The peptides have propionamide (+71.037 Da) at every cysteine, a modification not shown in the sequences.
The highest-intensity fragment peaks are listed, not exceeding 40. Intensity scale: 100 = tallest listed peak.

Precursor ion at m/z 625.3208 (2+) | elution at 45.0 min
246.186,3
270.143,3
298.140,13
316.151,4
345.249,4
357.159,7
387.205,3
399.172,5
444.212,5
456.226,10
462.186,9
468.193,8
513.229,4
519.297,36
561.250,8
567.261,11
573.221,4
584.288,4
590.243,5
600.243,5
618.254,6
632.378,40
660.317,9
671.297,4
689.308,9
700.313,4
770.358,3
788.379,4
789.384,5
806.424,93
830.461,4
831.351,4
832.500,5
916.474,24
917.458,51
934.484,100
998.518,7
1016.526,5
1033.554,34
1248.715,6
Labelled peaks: 246.186 y(2); 345.249 y(3); 519.297 y(4); 632.378 y(5); 806.424 y(6); 934.484 y(7); 1033.554 y(8); 316.151 b(3); 444.212 b(4); 618.254 b(5); 917.458 y(7)-17; 1016.526 y(8)-17; 298.140 b(3)-18; 600.243 b(5)-18; 387.205 internal LCV; 462.186 internal CLC; 561.250 internal CLCV; 590.243 internal QCLC
Proposed sequence: DTVQCLCVVK (0.99)
Mods: only the fixed ones
Formula: C52H92N14O17S2
Calculated mass: 1248.6206 Da
Bond coverage: 7 of 9
Measured neutral mass: 1248.627 Da
Residues whose order the peaks leave open: D1-T2, V9-K10

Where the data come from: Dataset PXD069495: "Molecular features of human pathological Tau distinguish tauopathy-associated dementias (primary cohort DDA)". Sampled organism(s): Homo sapiens. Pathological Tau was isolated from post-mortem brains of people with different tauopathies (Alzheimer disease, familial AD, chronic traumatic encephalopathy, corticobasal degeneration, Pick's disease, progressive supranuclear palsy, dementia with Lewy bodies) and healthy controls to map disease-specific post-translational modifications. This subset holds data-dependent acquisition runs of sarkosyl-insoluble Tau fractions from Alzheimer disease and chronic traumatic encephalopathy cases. The sample: material: cerebral cortex; clinical group: Alzheimer disease; extract: sarkosyl-insoluble fraction. The proteins were cleaved with trypsin. Acquired on timsTOF Pro.